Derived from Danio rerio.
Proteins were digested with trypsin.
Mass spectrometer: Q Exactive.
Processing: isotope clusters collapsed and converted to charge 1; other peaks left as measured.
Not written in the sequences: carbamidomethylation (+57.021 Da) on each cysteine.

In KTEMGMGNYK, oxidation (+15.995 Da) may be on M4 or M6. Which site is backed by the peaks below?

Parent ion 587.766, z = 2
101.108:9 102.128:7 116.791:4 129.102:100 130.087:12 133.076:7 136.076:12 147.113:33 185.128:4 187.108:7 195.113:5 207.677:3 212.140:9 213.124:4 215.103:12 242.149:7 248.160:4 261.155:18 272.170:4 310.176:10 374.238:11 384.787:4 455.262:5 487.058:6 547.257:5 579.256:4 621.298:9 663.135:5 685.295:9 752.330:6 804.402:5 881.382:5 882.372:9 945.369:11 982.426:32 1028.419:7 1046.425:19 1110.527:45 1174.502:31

The modification is on M6: KTEMGM[Oxidation]GNYK. Localization to M6 is in line with b5 at 547.257 and y6 at 685.295; localization to M4 is not.

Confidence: high, 98%
Fragment ions: a1 = 101.108, y1-H2O = 129.102, y1-NH3 = 130.087, immonium Y = 136.076, y1 = 147.113, b2-H2O = 212.140, b2-NH3 = 213.124, y2 = 310.176, b5 = 547.257, p-NH3^2 = 579.256, y6-CH4SO = 621.298, y6 = 685.295, y8-CH4SO = 881.382, y8 = 945.369, y9-CH4SO = 982.426, b9 = 1028.419, y9 = 1046.425